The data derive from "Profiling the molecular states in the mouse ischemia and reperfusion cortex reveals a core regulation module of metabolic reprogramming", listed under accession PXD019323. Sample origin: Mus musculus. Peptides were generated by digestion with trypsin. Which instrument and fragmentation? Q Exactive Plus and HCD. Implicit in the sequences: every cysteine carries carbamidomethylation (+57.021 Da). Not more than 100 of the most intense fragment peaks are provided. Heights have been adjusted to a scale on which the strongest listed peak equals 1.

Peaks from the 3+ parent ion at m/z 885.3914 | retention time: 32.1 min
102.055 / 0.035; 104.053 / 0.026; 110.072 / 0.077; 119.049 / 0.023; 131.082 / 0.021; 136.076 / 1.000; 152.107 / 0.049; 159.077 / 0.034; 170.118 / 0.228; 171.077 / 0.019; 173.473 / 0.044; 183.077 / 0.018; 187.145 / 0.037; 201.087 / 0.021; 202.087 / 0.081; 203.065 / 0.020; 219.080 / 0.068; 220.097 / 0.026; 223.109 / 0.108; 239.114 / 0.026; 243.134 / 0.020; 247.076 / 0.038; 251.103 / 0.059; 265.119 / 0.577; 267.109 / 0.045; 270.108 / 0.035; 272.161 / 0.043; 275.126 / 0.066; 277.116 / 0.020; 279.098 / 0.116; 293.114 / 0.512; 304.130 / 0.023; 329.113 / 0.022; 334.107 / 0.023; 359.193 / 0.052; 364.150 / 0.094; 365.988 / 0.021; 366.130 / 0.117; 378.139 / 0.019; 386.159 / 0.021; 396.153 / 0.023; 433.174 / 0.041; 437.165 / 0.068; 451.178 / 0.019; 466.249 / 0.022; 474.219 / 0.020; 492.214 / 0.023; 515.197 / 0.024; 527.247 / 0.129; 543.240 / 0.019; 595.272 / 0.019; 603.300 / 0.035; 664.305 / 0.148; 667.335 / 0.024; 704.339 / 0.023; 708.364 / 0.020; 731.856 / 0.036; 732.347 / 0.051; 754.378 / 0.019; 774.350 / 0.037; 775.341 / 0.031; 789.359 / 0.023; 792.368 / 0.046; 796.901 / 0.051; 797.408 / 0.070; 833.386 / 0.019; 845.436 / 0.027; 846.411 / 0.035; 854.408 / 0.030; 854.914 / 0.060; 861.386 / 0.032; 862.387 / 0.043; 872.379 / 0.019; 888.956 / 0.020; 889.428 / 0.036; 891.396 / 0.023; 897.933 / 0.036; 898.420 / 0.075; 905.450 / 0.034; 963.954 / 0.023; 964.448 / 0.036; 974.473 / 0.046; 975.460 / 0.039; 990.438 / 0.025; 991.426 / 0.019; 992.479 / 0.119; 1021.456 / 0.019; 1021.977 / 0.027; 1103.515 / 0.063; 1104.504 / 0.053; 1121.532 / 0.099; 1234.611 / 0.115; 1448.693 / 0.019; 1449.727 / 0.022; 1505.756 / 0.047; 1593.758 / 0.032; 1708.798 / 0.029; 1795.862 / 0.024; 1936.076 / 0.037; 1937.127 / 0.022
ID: YEASYDMSDSGK[hydroxyisobutyryl]LESLQHHEEL (prob. 0.90)
Modifications: hydroxyisobutyrylation on K12; Precursor error: +1.3 ppm; Matched intensity: 74%; Bonds covered: 14 of 21; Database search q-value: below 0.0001; Source protein: ATP-dependent 6-phosphofructokinase, platelet type (Pfkp, Q9WUA3); Species: Mus musculus; Measured neutral mass: 2653.152 Da
Interpreted peaks: Imm-E = 102.06, Imm-M = 104.05, Imm-H = 110.07, AS-CO internal = 131.08, Imm-Y = 136.08, AS internal = 159.08, EA-H2O internal = 183.08, EA internal = 201.09, SD internal = 203.07, MS internal = 219.08, SY-CO internal = 223.11, HE-CO internal = 239.11, y2-H2O = 243.13, DM internal = 247.08, SY internal = 251.10, a2 = 265.12, HE internal = 267.11, GK[hydroxyisobutyryl] internal = 272.16, HH internal = 275.13, YD internal = 279.10, b2 = 293.11, DMS internal = 334.11, SGK[hydroxyisobutyryl] internal = 359.19, b3 = 364.15, SYD internal = 366.13, HEE-H2O internal = 378.14, HEE internal = 396.15, b4-H2O = 433.17, ASYD internal = 437.17, b4 = 451.18, DSGK[hydroxyisobutyryl] internal = 474.22, y4 = 527.25, y5 = 664.31, y6-H2O = 774.35, y6-NH3 = 775.34, y6 = 792.37, y13²⁺ = 796.90, y13²⁺+i = 797.41, y14²⁺ = 854.41, y14²⁺+i = 854.91, y15-NH3²⁺ = 889.43, y15²⁺ = 897.93, y7 = 905.45, y8-H2O = 974.47, y8-NH3 = 975.46, y8 = 992.48, y9-H2O = 1103.52, y9-NH3 = 1104.50, y9 = 1121.53, y10 = 1234.61, y12 = 1505.76